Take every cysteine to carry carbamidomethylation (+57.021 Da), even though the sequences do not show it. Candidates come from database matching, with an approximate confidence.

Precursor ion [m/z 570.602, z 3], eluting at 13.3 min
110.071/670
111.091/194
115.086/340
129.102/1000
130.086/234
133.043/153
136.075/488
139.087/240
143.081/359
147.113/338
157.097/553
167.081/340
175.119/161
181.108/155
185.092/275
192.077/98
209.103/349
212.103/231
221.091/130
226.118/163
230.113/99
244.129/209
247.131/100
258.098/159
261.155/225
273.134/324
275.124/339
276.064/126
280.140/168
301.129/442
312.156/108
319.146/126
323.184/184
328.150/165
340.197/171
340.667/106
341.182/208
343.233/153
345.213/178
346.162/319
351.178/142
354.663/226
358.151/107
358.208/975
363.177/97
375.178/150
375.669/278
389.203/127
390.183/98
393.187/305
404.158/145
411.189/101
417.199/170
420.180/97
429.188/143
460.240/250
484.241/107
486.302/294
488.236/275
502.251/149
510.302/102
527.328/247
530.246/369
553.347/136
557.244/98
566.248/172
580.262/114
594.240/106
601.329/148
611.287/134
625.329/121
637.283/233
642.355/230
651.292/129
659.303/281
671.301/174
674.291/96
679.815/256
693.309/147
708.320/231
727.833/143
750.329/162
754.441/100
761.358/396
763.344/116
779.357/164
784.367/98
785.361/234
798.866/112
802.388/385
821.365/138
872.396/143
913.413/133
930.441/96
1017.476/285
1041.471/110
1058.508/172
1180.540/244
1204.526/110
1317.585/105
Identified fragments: 147.113: y1, 261.155: y2, 358.208: y3, 486.302: y4, 601.329: y5, 761.358: y6, 1017.476: y9, 1180.540: y10, 659.303: y11 2+, 727.833: y12 2+, 763.344: y13 2+, 798.866: y14 2+, 185.092: b2, 393.187: b4, 530.246: b5, 693.309: b6, 750.329: b7, 375.669: b7 2+, 821.365: b8, 411.189: b8 2+, 129.102: y1-H2O, 130.086: y1-NH3, 244.129: y2-NH3, 340.197: y3-H2O, 341.182: y3-NH3, 872.396: y7-NH3, 167.081: b2-H2O, 375.178: b4-H2O, 157.097: a2, 502.251: a5, 280.140: internal AAH, 346.162: internal AHH, 358.151: internal HYG, 404.158: internal CDK, 417.199: internal AAHH, 429.188: internal HYGA, 110.071: immonium H, 133.043: immonium C(cam), 136.075: immonium Y
Candidates:
- (+42.01)-AAAHHYGAQCDKPNK | almost certain
Formula: C72H108N24O23S
Backbone bonds with an ion: 14 of 14
Protein: NADH dehydrogenase [ubiquinone] 1 alpha subcomplex subunit 8 (NDUFA8, P51970)
Taxon: Homo sapiens
Observed mass: 1708.784 Da

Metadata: The origin of the sample is Homo sapiens. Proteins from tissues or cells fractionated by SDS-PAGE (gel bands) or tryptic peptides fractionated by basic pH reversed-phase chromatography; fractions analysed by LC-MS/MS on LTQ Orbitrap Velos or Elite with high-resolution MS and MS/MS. The sample: clinical group: histologically normal; time: adult; material: heart; extract: SDS-PAGE gel protein fractionation; method: gel fractionation, LTQ Orbitrap Elite; fraction: 18. Proteolysis: trypsin. Fragmentation: HCD.